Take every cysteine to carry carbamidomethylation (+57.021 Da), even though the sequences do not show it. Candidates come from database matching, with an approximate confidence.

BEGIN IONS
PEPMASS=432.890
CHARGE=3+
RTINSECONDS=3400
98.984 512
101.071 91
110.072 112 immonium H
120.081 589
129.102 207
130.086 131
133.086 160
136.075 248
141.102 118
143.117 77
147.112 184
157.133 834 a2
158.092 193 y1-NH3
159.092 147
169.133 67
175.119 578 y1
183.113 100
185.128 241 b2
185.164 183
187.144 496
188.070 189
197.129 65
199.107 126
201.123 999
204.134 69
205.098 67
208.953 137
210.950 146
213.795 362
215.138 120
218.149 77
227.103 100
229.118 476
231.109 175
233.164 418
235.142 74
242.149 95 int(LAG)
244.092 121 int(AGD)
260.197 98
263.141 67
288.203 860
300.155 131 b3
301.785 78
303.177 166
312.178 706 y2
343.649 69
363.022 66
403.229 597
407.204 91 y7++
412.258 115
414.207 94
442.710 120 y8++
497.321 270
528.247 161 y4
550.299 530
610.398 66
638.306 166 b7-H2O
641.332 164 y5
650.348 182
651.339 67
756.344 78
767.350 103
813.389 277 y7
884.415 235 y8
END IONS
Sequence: ALDLAGDLTN[Deamidated]HR
Confidence in the match: confident, 98%
Next best: nothing close
Molecular formula: C54H89N17O20 | Backbone bonds with an ion: 8 of 11 | Source protein: Nuclear protein MDM1 (Mdm1, Q9D067) | Position in protein: 390-401 | Species: Mus musculus | Precursor neutral mass: 1295.648 Da

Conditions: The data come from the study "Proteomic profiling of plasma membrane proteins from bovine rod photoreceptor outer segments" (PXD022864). Organisms in this study: Bos taurus and Mus musculus. Recorded for this sample: material: retina serial section; section number: 2. Digested with trypsin. Measured on Q Exactive HF (HCD).